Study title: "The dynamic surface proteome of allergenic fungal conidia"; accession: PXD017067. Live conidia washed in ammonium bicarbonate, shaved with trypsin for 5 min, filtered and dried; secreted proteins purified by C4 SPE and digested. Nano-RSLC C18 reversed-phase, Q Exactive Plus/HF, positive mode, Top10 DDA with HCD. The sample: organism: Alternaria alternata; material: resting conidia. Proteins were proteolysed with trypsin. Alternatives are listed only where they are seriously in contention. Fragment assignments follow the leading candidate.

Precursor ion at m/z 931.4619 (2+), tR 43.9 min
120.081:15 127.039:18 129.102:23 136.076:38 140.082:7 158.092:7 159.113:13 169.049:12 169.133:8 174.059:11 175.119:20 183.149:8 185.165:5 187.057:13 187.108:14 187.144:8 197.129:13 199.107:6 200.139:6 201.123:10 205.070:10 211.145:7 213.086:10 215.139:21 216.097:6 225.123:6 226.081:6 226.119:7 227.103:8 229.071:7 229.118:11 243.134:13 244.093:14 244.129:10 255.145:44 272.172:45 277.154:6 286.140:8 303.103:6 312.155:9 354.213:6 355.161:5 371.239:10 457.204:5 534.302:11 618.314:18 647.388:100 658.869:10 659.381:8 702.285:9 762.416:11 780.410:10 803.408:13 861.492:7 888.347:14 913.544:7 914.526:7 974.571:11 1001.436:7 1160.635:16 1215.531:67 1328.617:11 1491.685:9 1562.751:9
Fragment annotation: imm. Y = 136.076 | y1-NH3 = 158.092 | int VP-CO = 169.133 | b1 = 174.059 | y1 = 175.119 | int VP = 197.129 | int DL-CO = 201.123 | int EL-CO = 215.139 | int EN-CO = 216.097 | int EL-H2O = 225.123 | int EN-H2O = 226.081 | int DL = 229.118 | int EL = 243.134 | int EN = 244.093 | y2-NH3 = 255.145 | y2 = 272.172 | int LY = 277.154 | b2 = 303.103 | y3-NH3 = 354.213 | y3 = 371.239 | y4 = 534.302 | y5 = 647.388 | y11++ = 658.869 | b5 = 702.285 | y6 = 762.416 | y13++ = 780.410 | y7 = 861.492 | b7 = 888.347 | y8 = 974.571 | b8 = 1001.436 | y10 = 1160.635 | b10 = 1215.531 | b11 = 1328.617 | b12 = 1491.685
Suggested sequence: (ac)-MENERGELVDLYVPR
Reliability: 99%
Mods: acetylation on the N-terminus | Elemental formula: C80H128N22O27S | Backbone bonds with an ion: 12 of 14 | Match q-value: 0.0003 | Neutral mass: 1860.909 Da | Order not fixed by the main ion series: N3-E4, G6-E7